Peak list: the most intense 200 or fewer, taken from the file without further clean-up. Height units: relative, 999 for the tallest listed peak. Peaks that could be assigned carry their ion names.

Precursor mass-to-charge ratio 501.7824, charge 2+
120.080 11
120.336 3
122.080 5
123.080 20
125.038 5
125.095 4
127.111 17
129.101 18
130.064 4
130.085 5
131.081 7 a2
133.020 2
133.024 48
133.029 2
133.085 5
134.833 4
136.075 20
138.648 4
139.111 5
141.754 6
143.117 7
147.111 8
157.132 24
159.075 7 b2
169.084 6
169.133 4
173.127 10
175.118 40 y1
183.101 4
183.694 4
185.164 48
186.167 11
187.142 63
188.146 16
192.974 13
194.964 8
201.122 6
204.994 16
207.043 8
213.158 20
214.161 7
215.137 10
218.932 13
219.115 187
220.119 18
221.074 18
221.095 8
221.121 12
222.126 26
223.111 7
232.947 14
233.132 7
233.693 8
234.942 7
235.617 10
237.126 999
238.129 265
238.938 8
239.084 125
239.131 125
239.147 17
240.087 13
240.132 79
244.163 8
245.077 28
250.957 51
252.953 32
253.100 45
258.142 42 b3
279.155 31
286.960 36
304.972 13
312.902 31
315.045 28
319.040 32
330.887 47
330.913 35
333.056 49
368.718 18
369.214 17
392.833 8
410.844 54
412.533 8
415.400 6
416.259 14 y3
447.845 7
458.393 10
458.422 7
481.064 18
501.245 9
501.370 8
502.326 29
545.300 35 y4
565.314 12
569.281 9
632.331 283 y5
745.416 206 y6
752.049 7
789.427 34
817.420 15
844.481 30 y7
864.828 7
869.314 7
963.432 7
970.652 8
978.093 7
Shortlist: {"ASVLSELQR": 0.99}
Mods: none | Molecular formula: C42H75N13O15 | Monoisotopic mass: 1001.5506 Da | Precursor mass error: -0.3 ppm | Matched intensity: 17% | Backbone bonds with an ion: 6 of 8 | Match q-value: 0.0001 | Observed mass: 1001.550 Da

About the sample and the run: Derived from Arabidopsis thaliana. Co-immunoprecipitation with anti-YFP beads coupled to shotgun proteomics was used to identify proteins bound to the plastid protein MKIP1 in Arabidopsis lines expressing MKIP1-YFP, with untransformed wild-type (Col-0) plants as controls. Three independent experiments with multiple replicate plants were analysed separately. Conditions of this sample: strain: Col-0; extract: anti-YFP co-immunoprecipitate. Proteins were subjected to digestion with trypsin. These spectra were measured on Q Exactive. The software merged each recognised isotope cluster into one peak at charge 1.